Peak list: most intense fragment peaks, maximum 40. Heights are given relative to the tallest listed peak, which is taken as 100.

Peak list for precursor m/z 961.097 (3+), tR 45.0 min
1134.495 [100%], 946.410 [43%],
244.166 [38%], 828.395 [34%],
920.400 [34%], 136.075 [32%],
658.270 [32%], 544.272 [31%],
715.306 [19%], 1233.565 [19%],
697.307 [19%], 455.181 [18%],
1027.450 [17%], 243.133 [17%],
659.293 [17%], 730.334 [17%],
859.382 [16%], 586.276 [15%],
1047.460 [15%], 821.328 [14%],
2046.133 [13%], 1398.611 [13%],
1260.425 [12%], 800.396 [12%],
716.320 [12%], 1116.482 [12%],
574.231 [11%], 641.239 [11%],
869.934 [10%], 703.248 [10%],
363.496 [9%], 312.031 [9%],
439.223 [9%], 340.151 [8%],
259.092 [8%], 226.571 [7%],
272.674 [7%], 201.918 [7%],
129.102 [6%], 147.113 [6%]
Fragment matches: y1-H2O (129.102), Imm-Y (136.075), y1 (147.113), LE internal (243.133), y2 (244.166), b2 (259.092), b3-H2O (340.151), b4-H2O (455.181), y6 (544.272), b5 (586.276), PSTENE internal (658.270), y7 (659.293), b6-H2O (697.307), b6 (715.306), y8 (730.334), b7 (828.395), y9 (859.382), y10 (946.410), y20(2+) (1027.450), y11 (1047.460), y12-H2O (1116.482), y12 (1134.495), y13 (1233.565)
Rank 1: EEVDLELPSTENEYVSTSEADGGGEPK
Reliability: 0.99
Mods: none
Chemical formula: C120H185N29O53
Calculated monoisotopic mass: 2880.2673 Da
Share of listed intensity explained: 73%
Source protein: WW domain-binding protein 4 (WBP4, O75554)
Residues: 308-334
Neutral mass: 2880.269 Da

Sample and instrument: The sample comes from Homo sapiens. Fragmentation = HCD.